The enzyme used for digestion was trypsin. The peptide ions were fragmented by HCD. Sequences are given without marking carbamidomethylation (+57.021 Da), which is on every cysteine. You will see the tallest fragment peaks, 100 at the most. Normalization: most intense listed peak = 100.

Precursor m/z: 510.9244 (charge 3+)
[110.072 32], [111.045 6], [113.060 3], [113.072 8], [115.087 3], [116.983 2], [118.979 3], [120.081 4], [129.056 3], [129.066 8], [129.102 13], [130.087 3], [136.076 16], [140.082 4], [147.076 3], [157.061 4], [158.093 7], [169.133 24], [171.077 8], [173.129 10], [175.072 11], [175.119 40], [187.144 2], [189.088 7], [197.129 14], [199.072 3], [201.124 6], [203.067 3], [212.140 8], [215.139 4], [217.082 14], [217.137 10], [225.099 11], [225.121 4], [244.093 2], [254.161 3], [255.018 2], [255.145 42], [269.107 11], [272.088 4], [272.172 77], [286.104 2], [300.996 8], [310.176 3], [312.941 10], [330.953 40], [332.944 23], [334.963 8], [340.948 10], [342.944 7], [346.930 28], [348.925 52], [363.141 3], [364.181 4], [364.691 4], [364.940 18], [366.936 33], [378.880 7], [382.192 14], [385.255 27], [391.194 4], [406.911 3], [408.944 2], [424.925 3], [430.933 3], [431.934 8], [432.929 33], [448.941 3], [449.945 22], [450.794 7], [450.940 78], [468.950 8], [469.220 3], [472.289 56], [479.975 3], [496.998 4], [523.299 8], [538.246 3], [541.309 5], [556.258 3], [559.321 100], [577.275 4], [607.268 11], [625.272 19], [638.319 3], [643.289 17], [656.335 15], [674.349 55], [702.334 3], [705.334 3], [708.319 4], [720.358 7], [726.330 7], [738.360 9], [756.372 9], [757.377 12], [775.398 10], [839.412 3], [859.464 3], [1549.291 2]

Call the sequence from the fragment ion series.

Neutral mass 1529.751 Da (precursor m/z 510.9244, 3+).

Start at 19.018 (water plus a proton) and follow the y series from the C-terminus:
y1 175.119: +156.101 = R
y2 272.172: +97.053 = P
y3 385.255: +113.083 = L/I
y4 472.289: +87.034 = S
y5 559.321: +87.032 = S
y6 674.349: +115.028 = possibly D
y7 775.398: +101.049 = T
Subtracting the last y ion from MH+: 755.36 = residues not identified by this step

b series, N-terminal residue first, counted from a proton (1.007):
b? 382.192: +381.185 = residues not identified by this step
b? 469.220: +87.028 = S
b? 556.258: +87.038 = S
b? 643.289: +87.031 = S
b? 756.372: +113.083 = L/I

Result: [381.185 Da]SSSLT[115.028 Da]SSLPR, incomplete where a mass is shown. L = Leu or Ile.

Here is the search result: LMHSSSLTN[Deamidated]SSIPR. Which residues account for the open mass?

Gap 381.185 -> LMH (381.183)
Gap 115.028 -> N[Deamidated] (115.027)
Its calculated mass is 1529.751 Da, and the precursor gives 1529.751.

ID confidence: 0.99
Labelled peaks:
175.12,y1
272.17,y2
385.26,y3
472.29,y4
559.32,y5
674.35,y6
775.40,y7
382.19,b3
469.22,b4
556.26,b5
643.29,b6
756.37,b7
158.09,y1-NH3
254.16,y2-H2O
255.15,y2-NH3
541.31,y5-H2O
656.34,y6-H2O
364.18,b3-H2O
538.25,b5-H2O
625.27,b6-H2O
738.36,b7-H2O
839.41,b8-H2O
217.14,a2
147.08,internal SS-CO
157.06,internal SS-H2O
173.13,internal SL-CO
175.07,internal SS
187.14,internal LT-CO
189.09,internal TN[Deamidated]-CO
197.13,internal LT-H2O
199.07,internal TN[Deamidated]-H2O
201.12,internal SL
203.07,internal N[Deamidated]S
215.14,internal LT
217.08,internal TN[Deamidated]
225.10,internal HS
269.11,internal MH
110.07,immonium H